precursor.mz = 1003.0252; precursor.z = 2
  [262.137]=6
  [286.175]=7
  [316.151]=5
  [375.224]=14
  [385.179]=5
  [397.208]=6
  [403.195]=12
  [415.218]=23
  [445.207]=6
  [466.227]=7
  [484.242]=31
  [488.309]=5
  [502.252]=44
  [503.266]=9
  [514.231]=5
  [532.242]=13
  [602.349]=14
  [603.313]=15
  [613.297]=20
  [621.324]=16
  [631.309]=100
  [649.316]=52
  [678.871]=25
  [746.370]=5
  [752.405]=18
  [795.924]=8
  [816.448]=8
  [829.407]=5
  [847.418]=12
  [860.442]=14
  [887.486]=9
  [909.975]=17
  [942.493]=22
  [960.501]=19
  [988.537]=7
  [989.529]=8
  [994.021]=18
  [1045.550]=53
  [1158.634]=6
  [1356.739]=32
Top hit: VDLAEQIYLWRQDLDK, low, 60%
Observed mass: 2004.036 Da
Fragment annotation:
262.137 y2
375.224 y3
960.501 y7
1045.550 b9
942.493 y7-H2O
994.021 precursor-H2O^2

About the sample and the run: Sample source (organism): Phocaeicola dorei CL02T00C15. Sample conditions: strain: CL02T00C15; medium: SAB+ broth. The proteins were cleaved with trypsin. For these measurements the instrument was timsTOF Pro.